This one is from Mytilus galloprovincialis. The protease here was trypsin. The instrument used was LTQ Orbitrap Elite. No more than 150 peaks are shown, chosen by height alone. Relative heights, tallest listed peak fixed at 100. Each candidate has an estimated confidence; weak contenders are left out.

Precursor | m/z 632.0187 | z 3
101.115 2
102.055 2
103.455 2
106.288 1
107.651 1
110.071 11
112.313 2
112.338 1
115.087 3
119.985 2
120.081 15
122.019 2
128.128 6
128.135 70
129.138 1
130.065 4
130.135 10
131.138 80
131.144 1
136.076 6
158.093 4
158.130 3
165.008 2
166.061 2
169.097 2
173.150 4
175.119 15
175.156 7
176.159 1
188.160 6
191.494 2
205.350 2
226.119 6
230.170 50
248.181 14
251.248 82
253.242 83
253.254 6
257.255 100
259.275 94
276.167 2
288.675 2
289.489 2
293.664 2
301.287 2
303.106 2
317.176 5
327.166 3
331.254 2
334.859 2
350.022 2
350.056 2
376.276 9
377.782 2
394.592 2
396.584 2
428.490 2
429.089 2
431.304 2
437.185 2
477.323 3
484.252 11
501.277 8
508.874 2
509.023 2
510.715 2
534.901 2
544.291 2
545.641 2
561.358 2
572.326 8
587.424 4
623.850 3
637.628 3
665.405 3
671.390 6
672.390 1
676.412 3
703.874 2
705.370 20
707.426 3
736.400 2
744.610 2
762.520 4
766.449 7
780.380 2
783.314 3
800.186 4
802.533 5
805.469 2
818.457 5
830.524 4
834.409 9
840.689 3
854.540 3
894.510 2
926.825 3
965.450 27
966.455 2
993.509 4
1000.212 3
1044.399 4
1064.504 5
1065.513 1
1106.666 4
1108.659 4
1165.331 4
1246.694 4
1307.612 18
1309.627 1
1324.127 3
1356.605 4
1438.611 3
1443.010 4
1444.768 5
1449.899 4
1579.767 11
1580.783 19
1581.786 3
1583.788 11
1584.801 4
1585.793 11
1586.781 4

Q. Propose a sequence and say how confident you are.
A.
1. [+229.1629]-K[+229.1629]GWVMEGFPQTR: near certain

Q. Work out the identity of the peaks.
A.
ion	m/z
y1	175.12
y2	276.17
y4	501.28
y6	705.37
y7	834.41
y8	965.45
y9	1064.50
y11	1307.61
b1	587.42
b3	830.52
b7	1246.69
b7^2	623.85
y1-NH3	158.09
y4-NH3	484.25
a3	802.53
imm(E)	102.06
imm(F)	120.08
whole tag	230.17
reporter	128.13
reporter	128.14
reporter	129.14
reporter	130.14
reporter	131.14
reporter	131.14
y8 iso1	966.46
y9 iso1	1065.51

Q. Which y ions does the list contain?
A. y1, y2, y4, y6, y7, y8, y9 and y11.

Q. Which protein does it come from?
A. Adenylate kinase (MGAL_10B092028, A0A8B6H7L7), residues 134 to 145.